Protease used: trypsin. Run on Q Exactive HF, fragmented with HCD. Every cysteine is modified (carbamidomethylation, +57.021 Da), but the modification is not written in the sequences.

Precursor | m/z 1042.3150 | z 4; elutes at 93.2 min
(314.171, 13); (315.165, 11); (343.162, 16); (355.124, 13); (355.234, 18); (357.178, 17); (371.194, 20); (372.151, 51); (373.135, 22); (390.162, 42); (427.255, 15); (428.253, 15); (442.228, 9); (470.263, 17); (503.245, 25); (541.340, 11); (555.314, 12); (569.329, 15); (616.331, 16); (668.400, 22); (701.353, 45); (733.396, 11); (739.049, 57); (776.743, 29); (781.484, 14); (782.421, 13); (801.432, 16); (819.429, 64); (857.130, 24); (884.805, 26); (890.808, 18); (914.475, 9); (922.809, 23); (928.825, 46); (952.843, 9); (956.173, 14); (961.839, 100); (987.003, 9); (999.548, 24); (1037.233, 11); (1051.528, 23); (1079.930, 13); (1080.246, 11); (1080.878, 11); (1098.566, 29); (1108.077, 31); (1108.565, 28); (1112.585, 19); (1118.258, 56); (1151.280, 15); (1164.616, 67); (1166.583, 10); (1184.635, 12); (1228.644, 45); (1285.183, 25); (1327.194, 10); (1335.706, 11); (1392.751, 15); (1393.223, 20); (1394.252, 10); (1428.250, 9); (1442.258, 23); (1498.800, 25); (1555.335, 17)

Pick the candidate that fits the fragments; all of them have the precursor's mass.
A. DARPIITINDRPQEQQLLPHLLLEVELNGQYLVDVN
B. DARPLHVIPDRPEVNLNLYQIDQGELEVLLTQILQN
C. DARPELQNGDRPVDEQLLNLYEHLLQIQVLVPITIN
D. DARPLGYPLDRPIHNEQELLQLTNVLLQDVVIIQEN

Which one? D, DARPLGYPLDRPIHNEQELLQLTNVLLQDVVIIQEN.

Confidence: 99%
Peak identities: 314.17 int DVV, 315.17 int TNV, 343.16 int QDV, 355.23 int LLQ, 357.18 int LQD, 371.19 int QEL, 372.15 y3-H2O, 373.14 y3-NH3, 390.16 y3, 427.26 int DVVI, 428.25 int LTNV, 442.23 int QDVV, 470.26 int LLQD, 503.25 y4, 616.33 y5, 701.35 b18^3+, 739.05 b19^3+, 776.74 b20^3+, 801.43 b14^2+, 819.43 b21^3+, 857.13 b22^3+, 890.81 b23^3+, 914.48 b16-NH3^2+, 928.83 b24^3+, 961.84 b25^3+, 987.00 b17^2+, 999.55 b26^3+, 1037.23 b27^3+, 1051.53 b18^2+, 1079.93 b28^3+, 1098.57 b10, 1108.08 b19^2+, 1118.26 b29^3+, 1151.28 b30^3+, 1164.62 b20^2+, 1228.64 b21^2+, 1285.18 b22^2+, 1327.19 b23-NH3^2+, 1335.71 b23^2+, 1392.75 b24^2+, 1442.26 b25^2+, 1498.80 b26^2+, 1555.34 b27^2+